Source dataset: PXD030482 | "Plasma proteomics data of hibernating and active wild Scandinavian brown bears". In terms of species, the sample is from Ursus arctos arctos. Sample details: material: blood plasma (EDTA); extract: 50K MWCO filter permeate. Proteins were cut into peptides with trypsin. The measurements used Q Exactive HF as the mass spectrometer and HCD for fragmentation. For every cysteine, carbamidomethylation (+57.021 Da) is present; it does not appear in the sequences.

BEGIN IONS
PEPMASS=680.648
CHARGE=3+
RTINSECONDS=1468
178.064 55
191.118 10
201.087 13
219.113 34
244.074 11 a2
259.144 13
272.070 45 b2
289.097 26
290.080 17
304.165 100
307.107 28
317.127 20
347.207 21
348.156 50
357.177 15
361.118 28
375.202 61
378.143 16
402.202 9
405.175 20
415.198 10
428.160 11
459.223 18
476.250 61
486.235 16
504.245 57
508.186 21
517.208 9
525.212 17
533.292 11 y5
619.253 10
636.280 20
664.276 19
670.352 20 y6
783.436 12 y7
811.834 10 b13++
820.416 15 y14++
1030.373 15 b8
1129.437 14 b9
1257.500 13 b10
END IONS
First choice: CQ[-17.0265]EPCRDTVQIHDITGK - 0.65; or something unlisted - 0.35
Measured neutral mass: 2038.922 Da